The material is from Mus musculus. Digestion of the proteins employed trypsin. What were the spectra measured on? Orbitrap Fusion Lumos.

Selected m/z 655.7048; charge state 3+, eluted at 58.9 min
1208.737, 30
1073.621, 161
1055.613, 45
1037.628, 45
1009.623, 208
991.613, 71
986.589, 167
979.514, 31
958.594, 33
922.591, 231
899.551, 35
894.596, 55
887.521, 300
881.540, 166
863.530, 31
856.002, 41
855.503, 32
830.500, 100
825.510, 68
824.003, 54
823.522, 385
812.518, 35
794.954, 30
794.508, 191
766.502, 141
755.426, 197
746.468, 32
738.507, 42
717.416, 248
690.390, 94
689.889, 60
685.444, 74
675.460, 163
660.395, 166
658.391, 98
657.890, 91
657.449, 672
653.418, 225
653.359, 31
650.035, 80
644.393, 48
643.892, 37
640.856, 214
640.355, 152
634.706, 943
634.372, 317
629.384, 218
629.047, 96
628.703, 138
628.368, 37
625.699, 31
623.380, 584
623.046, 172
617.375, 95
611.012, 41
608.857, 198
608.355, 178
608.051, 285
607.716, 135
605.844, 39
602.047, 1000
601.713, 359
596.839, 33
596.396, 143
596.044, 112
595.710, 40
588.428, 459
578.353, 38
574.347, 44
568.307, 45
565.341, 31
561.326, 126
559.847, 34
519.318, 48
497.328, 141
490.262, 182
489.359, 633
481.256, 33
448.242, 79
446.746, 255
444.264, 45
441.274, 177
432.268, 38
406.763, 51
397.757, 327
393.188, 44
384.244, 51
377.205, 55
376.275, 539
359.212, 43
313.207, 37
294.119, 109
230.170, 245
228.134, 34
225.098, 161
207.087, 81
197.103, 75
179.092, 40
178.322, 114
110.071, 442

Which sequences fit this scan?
{"[TMT6plex]-M[Oxidation]ALVGLGVSHS[Phospho]VLK[TMT6plex]": "99%"}

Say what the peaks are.
* 110.071 = immonium H
* 197.103 = internal-SH-28
* 207.087 = internal-SH-18
* 225.098 = internal-SH
* 228.134 = internal-GLG
* 230.170 = tag ion
* 376.275 = y_1
* 377.205 = b_1
* 384.244 = b_2-64
* 397.757 = y_5-98(2+)
* 441.274 = y_6-98(2+)
* 446.746 = y_5(2+)
* 448.242 = b_2
* 481.256 = y_6-18(2+)
* 489.359 = y_2
* 490.262 = y_6(2+)
* 497.328 = b_3-64
* 519.318 = y_8-98(2+)
* 561.326 = b_3
* 568.307 = y_8(2+)
* 588.428 = y_3
* 596.396 = b_4-64
* 596.839 = b_10-18(2+)
* 605.844 = b_10(2+)
* 623.046 = parent-98(3+)
* 634.372 = parent-64(3+)
* 640.355 = b_11-98(2+)
* 640.856 = b_11-98(2+)+i
* 650.035 = parent-17(3+)
* 653.359 = y_10(2+)
* 653.418 = b_5-64
* 657.449 = y_4-98
* 660.395 = b_4
* 689.889 = b_12-98(2+)
* 690.390 = b_12-98(2+)+i
* 717.416 = b_5
* 755.426 = y_4
* 766.502 = b_6-64
* 794.508 = y_5-98
* 794.954 = y_13(2+)
* 823.522 = b_7-64
* 830.500 = b_6
* 881.540 = y_6-98
* 887.521 = b_7
* 922.591 = b_8-64
* 958.594 = a_8
* 979.514 = y_6
* 986.589 = b_8
* 1009.623 = b_9-64
* 1037.628 = y_8-98
* 1055.613 = b_9-18
* 1073.621 = b_9

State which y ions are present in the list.
y1, y2, y3, y4, y5, y6, y8, y10 and y13.